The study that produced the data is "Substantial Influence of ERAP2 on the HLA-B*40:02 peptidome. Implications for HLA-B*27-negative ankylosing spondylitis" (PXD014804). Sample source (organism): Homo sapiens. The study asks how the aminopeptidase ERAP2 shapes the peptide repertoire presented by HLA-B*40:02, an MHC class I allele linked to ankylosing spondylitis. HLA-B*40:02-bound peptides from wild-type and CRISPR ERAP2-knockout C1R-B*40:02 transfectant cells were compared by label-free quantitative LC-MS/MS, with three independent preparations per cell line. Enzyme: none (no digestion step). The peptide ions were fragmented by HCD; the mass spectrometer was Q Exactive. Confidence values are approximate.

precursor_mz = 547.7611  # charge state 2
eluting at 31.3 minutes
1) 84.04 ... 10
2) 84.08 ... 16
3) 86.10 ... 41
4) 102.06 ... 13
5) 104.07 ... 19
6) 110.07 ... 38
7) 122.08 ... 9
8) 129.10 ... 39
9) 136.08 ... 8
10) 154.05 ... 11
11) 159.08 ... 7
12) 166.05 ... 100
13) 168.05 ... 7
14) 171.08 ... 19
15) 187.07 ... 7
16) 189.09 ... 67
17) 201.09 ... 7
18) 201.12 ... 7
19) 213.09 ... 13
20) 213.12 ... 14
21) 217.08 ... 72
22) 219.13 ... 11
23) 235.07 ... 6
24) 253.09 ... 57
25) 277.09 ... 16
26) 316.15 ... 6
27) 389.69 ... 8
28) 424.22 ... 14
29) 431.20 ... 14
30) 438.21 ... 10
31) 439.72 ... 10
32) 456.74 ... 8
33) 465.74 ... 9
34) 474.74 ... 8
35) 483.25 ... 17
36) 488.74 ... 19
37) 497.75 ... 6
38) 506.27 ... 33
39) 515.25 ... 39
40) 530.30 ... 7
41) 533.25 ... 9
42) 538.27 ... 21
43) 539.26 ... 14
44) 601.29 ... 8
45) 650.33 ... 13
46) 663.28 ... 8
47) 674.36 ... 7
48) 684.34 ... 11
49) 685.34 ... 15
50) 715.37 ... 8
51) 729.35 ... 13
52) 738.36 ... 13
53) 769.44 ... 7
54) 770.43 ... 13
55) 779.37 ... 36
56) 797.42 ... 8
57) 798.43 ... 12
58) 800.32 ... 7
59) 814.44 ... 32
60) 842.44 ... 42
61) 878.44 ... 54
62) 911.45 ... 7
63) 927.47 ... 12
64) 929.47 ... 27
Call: SEVERQLSM[Oxidation]
Estimated confidence: 0.99
Next best: -
Calculated monoisotopic mass: 1093.5074 Da
Backbone bonds with an ion: 7 of 8
Protein match: BICD family-like cargo adapter 1 (BICDL1, Q6ZP65)
Precursor neutral mass: 1093.508 Da
Ions assigned:
1) 84.04 ... 10 <imm. E-H2O>
2) 84.08 ... 16 <none>
3) 86.10 ... 41 <imm. L/I>
4) 102.06 ... 13 <imm. E>
5) 104.07 ... 19 <none>
6) 110.07 ... 38 <none>
7) 122.08 ... 9 <none>
8) 129.10 ... 39 <none>
9) 136.08 ... 8 <none>
10) 154.05 ... 11 <none>
11) 159.08 ... 7 <none>
12) 166.05 ... 100 <y1>
13) 168.05 ... 7 <none>
14) 171.08 ... 19 <none>
15) 187.07 ... 7 <none>
16) 189.09 ... 67 <a2>
17) 201.09 ... 7 <none>
18) 201.12 ... 7 <internal LS>
19) 213.09 ... 13 <none>
20) 213.12 ... 14 <none>
21) 217.08 ... 72 <b2>
22) 219.13 ... 11 <none>
23) 235.07 ... 6 <y2-H2O>
24) 253.09 ... 57 <y2>
25) 277.09 ... 16 <none>
26) 316.15 ... 6 <b3>
27) 389.69 ... 8 <none>
28) 424.22 ... 14 <none>
29) 431.20 ... 14 <none>
30) 438.21 ... 10 <none>
31) 439.72 ... 10 <y7²⁺>
32) 456.74 ... 8 <none>
33) 465.74 ... 9 <none>
34) 474.74 ... 8 <none>
35) 483.25 ... 17 <none>
36) 488.74 ... 19 <none>
37) 497.75 ... 6 <none>
38) 506.27 ... 33 <none>
39) 515.25 ... 39 <none>
40) 530.30 ... 7 <none>
41) 533.25 ... 9 <none>
42) 538.27 ... 21 <none>
43) 539.26 ... 14 <none>
44) 601.29 ... 8 <b5>
45) 650.33 ... 13 <y5>
46) 663.28 ... 8 <none>
47) 674.36 ... 7 <none>
48) 684.34 ... 11 <none>
49) 685.34 ... 15 <none>
50) 715.37 ... 8 <y6-CH4SO>
51) 729.35 ... 13 <b6>
52) 738.36 ... 13 <none>
53) 769.44 ... 7 <none>
54) 770.43 ... 13 <none>
55) 779.37 ... 36 <y6>
56) 797.42 ... 8 <none>
57) 798.43 ... 12 <none>
58) 800.32 ... 7 <none>
59) 814.44 ... 32 <a7>
60) 842.44 ... 42 <b7>
61) 878.44 ... 54 <y7>
62) 911.45 ... 7 <b8-H2O>
63) 927.47 ... 12 <none>
64) 929.47 ... 27 <b8>